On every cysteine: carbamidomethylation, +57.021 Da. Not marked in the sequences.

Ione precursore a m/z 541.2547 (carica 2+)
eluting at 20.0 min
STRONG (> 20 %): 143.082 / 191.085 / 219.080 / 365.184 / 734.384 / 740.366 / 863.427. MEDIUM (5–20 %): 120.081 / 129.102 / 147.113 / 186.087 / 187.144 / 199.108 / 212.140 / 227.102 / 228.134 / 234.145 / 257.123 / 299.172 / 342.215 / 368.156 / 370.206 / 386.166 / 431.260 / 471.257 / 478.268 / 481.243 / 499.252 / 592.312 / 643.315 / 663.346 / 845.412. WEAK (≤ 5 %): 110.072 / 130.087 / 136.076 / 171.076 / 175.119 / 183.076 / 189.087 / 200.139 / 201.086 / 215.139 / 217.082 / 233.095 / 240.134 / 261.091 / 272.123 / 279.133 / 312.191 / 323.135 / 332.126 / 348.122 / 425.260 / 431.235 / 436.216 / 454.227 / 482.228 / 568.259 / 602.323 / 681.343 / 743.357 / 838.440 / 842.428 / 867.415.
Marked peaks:
| m/z | ion |
|---|---|
| 147.113 | y1 +K |
| 234.145 | y2 +S |
| 365.184 | y3 +M |
| 478.268 | y4 +I |
| 592.312 | y5 +N |
| 663.346 | y6 +A |
| 734.384 | y7 +A |
| 863.427 | y8 +E |
| 219.080 | b2 +SM |
| 348.122 | b3 +E |
| 129.102 | y1-18 |
| 130.087 | y1-17 |
| 845.412 | y8-18 |
| 191.085 | a2 |
| 257.123 | int AAN |
| 272.123 | int EAA |
| 299.172 | int ANI |
| 332.126 | int MEA |
| 370.206 | int AANI |
| 386.166 | int EAAN |
Putative IDs:
  SMEAANIMSK (confidence 99%)
Modified residues: none; Monoisotopic mass: 1080.4944 Da; Precursor mass error: +0.4 ppm; Intensity explained: 48%; Cleavages seen: 8 of 9; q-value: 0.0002; From protein: Vitellogenin (Vg, Q868N5); Protein's organism: Apis mellifera; Order not fixed by the main ion series: S1-M2

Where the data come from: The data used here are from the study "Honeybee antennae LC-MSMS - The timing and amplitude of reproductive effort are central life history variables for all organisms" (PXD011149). The material is from Apis mellifera. Protease used: trypsin. Acquired on Q Exactive.